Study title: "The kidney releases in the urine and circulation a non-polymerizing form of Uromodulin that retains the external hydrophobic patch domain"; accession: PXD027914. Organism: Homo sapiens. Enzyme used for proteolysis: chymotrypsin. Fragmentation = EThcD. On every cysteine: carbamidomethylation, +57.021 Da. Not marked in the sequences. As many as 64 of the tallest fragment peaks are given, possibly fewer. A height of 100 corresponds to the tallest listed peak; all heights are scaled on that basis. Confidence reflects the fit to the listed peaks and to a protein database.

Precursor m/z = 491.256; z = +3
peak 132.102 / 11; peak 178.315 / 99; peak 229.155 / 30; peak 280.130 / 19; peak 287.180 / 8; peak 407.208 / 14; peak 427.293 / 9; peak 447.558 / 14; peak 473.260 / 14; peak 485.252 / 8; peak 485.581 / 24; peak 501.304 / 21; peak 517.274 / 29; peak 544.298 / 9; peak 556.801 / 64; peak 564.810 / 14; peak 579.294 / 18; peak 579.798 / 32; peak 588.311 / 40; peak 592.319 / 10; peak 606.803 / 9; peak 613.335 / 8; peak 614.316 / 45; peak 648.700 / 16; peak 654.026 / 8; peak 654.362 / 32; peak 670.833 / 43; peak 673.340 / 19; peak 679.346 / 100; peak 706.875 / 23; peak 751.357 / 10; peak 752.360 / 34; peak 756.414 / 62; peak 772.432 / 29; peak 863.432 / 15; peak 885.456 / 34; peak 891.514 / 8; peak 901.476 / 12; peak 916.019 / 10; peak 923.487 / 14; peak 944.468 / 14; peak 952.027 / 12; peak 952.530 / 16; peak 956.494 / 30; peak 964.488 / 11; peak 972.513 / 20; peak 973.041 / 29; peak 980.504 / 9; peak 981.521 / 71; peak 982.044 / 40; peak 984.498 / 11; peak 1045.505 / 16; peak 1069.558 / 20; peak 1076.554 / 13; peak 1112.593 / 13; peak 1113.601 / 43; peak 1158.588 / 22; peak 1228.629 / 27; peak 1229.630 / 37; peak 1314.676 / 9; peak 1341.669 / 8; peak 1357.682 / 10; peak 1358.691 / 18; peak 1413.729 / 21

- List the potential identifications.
  LDDRAERDGLAQL [99%]

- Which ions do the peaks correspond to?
  132.102  y1+
501.304  y5+
772.432  y7+
901.476  y8+
972.513  y9+
564.810  y10++
756.414  z7+
885.456  z8+
956.494  z9+
1112.593  z10+
556.801  z10++
614.316  z11++
606.803  b11++
670.833  b12++
517.274  c4+
588.311  c5+
1045.505  c9+
1158.588  c10+
579.798  c10++
1229.630  c11+
1357.682  c12+
679.346  c12++
1113.601  z10+H+
1228.629  z11+H+
485.252  parent-H2O+++
485.581  parent-NH3+++

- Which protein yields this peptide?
  Bifunctional epoxide hydrolase 2 (EPHX2, P34913), residues 127 to 139.

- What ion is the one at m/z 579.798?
  At m/z 579.798: c10++, corresponding to the first 10 residues (LDDRAERDGL), charge 2+.

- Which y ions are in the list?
  y1, y5, y7, y8, y9 and y10.

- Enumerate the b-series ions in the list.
  b11 and b12.